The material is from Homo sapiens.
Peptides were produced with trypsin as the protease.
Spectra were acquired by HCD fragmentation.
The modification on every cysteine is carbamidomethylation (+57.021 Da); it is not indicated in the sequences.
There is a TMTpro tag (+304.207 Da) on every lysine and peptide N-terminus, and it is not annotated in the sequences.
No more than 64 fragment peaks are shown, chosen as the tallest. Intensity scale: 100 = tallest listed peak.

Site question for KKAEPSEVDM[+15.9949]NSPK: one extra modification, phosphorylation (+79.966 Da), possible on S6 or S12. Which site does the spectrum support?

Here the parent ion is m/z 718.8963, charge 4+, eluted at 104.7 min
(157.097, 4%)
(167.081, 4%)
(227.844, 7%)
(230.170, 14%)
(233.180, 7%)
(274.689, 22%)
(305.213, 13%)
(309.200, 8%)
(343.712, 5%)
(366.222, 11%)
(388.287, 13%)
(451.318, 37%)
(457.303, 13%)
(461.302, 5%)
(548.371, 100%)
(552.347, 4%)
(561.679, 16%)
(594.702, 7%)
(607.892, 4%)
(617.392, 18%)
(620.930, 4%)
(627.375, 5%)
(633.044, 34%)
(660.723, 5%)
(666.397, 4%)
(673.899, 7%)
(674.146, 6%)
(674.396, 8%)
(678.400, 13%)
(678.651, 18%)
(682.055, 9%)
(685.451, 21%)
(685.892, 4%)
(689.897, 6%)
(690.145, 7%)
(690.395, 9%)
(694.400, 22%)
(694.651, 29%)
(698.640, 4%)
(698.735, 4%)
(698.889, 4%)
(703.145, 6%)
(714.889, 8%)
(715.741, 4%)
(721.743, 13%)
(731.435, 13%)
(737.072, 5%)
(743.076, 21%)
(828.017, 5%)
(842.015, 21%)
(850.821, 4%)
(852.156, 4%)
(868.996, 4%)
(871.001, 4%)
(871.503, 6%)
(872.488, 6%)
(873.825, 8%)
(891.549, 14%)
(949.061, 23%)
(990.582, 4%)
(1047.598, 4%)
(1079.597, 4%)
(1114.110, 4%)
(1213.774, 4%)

The position is S12, as in KKAEPSEVDM[+15.9949]NS[+79.9663]PK. Compatible with b9^3 at 633.044, b7^2 at 842.015 and b9^2 at 949.061: S12. Not compatible: S6.

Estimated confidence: secure
Annotated peaks:
| m/z | ion |
|---|---|
| 548.371 | y2 |
| 451.318 | y1 |
| 633.044 | b9^3 |
| 694.651 | precursor-98^4 iso1 |
| 949.061 | b9^2 |
| 274.689 | y2^2 |
| 694.400 | precursor-98^4 |
| 842.015 | b7^2 |
| 685.451 | b4^2 |
| 617.392 | y3-98 |
| 561.679 | b7^3 |
| 891.549 | b8^2 |
| 731.435 | y4-98 |
| 305.213 | whole tag |
| 457.303 | b4^3 |
| 366.222 | y4-98^2 |
| 682.055 | b10^3 |
| 309.200 | y3-98^2 |
| 594.702 | b8^3 |
| 1114.110 | b12-98^2 |
| 1079.597 | b11^2 |
| 620.930 | b3^2 |